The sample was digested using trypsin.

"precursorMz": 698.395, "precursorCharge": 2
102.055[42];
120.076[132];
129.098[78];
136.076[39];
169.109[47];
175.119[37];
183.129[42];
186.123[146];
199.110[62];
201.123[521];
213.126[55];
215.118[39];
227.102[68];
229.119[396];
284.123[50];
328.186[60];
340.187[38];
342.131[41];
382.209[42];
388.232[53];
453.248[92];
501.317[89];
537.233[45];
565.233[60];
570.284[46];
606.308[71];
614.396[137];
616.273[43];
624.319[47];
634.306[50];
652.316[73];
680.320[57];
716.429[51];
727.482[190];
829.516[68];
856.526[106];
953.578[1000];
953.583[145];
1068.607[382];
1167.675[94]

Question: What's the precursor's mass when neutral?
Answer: 1394.775 Da, found by subtracting 1.00728 from the m/z and multiplying the difference by 2.

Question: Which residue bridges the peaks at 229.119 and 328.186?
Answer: Observed difference: 99.067. Matching residue: valine (V). Residue mass: 99.068.

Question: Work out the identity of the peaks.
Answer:
y1 +R 175.119
y3 +NV 388.232
y4 +L 501.317
y5 +L 614.396
y6 +L 727.482
y7 +E 856.526
y8 +P 953.578
y9 +D 1068.607
y10 +V 1167.675
b2 +DL 229.119
b3 +V 328.186
a2 201.123
int. PE-CO 199.110
int. PE 227.102
int. PEL 340.187
int. DPE 342.131
Imm-E 102.055

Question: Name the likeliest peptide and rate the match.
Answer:
1. DLVDPELLLNVR (0.99)

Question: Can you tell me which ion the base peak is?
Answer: m/z 953.578 is y8: the last 8 residues (PELLLNVR), charge 1+.